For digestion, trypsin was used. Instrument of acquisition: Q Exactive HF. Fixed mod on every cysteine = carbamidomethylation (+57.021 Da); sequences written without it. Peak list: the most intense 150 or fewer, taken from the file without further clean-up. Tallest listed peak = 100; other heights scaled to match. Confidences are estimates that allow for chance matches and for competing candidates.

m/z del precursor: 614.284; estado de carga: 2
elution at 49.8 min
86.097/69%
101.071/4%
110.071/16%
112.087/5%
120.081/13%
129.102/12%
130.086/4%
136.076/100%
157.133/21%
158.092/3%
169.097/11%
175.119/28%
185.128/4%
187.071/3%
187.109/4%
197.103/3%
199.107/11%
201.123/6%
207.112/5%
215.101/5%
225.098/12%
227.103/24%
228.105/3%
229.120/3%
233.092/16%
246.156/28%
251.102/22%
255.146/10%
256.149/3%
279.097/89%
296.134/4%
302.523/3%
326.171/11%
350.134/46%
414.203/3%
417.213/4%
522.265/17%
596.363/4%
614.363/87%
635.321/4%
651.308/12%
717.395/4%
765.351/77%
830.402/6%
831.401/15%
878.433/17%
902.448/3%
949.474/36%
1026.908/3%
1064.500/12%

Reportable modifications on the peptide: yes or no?
No modifications to list.

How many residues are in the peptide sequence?
10 amino acid residues.

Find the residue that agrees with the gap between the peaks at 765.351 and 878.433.
Gap of 113.082 observed, consistent with residue mass 113.084 for leucine or isoleucine (L/I).

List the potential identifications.
YDAINEFEAR, 99%

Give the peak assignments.
y1 +R at 175.119 | y2 +A at 246.156 | y4 +FE at 522.265 | y5 +E at 651.308 | y6 +N at 765.351 | y7 +I at 878.433 | y8 +A at 949.474 | y9 +D at 1064.500 | b2 +YD at 279.097 | b3 +A at 350.134 | y1-NH3 at 158.092 | a2 at 251.102 | int. AI-CO at 157.133 | int. AI at 185.128 | int. DA at 187.071 | immonium L/I at 86.097 | immonium R-NH3 at 112.087 | immonium F at 120.081 | immonium Y at 136.076

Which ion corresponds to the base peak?
It is immonium Y at m/z 136.076: the immonium ion of tyrosine.

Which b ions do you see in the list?
b2 and b3.

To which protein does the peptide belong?
Polyphosphate kinase 2 family protein (NMQ05_14785, A0ACD4B4C7, Microbacterium maritypicum), residues 155 to 164; it is shared, with other genes numbering 2.